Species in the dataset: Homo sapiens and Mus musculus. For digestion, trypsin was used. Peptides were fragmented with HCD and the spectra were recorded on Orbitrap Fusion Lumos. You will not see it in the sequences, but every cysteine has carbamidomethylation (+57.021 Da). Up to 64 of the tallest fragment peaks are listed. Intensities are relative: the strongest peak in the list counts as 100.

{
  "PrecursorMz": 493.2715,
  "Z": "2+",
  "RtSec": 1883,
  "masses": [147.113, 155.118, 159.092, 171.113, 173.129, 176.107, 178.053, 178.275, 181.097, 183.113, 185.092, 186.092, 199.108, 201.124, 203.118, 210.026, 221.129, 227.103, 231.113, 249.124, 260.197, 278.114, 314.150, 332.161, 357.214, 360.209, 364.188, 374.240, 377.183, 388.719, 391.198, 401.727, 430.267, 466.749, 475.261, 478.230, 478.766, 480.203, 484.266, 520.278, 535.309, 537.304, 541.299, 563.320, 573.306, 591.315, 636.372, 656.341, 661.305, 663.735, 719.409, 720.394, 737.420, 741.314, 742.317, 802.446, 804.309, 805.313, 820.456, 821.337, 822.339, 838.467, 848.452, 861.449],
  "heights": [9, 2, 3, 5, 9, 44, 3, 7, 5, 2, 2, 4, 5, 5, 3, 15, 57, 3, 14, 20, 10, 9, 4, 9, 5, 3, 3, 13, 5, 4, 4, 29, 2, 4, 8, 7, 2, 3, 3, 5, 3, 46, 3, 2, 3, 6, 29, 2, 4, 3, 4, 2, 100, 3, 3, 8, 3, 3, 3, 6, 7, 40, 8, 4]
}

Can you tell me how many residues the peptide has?
Its length is 8 residues.

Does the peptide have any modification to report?
No, there is none to report.

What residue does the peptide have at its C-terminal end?
Lysine (K)

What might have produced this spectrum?
FTTVYNLK, confident, 99%

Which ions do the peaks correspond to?
y1 (147.11) | int. TV-CO (173.13) | int. TV-H2O (183.11) | int. TV (201.12) | a2 (221.13) | b2-H2O (231.11) | b2 (249.12) | y2 (260.20) | int. YN (278.11) | b3-H2O (332.16) | y3-NH3 (357.21) | y6-H2O^2+ (360.21) | int. TVY (364.19) | y3 (374.24) | int. VYN (377.18) | int. YNL (391.20) | int. TVYN (478.23) | prec-H2O^2+ (484.27) | y4-NH3 (520.28) | y4 (537.30) | y5 (636.37) | y6-H2O (719.41) | y6-NH3 (720.39) | y6 (737.42) | y7-H2O (820.46) | y7 (838.47)

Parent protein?
Zinc finger X-linked protein ZXDA (ZXDA, P98168, Homo sapiens), residues 341 to 348 (not unique: other genes encoding it, 4).